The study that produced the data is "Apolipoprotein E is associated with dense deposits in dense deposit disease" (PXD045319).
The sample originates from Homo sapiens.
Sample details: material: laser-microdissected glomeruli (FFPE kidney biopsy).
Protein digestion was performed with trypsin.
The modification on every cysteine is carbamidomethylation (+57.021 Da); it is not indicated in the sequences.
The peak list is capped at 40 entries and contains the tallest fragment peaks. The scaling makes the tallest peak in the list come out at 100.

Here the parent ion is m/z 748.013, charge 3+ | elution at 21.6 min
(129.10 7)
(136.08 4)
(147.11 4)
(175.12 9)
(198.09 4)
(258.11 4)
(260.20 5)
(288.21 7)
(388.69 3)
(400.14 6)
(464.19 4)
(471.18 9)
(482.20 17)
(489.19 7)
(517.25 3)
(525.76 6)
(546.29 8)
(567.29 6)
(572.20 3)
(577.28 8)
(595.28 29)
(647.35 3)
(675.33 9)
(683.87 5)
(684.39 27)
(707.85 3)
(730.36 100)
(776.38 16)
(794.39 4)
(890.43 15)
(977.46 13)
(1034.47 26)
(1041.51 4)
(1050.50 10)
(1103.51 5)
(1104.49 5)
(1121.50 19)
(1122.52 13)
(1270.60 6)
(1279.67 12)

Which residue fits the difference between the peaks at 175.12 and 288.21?
The two peaks differ by 113.09; this matches leucine or isoleucine (L/I), residue mass 113.08.

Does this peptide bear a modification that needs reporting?
Negative.

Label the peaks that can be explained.
595.28 (b5) | 1034.47 (y9) | 1121.50 (y10) | 482.20 (b4) | 776.38 (y6) | 890.43 (y7) | 977.46 (y8) | 1050.50 (b10) | 175.12 (y1) | 675.33 (y5) | 577.28 (b5-H2O) | 546.29 (y4) | 288.21 (y2) | 489.19 (internal TEEE) | 525.76 (b10++) | 567.29 (a5) | 1103.51 (b11-H2O) | 1104.49 (b11-NH3) | 464.19 (b4-H2O) | 258.11 (internal AEG) | 388.69 (y6++)

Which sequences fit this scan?
#1 ESQHIPTAEGASGSNTEEEIR, probability 0.99

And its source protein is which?
KN motif and ankyrin repeat domain-containing protein 2 (KANK2, Q63ZY3), residues 567 to 587.

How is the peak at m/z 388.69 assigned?
At m/z 388.69: y6++, corresponding to the last 6 residues (TEEEIR), charge 2+.

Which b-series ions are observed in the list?
b4, b5 and b10.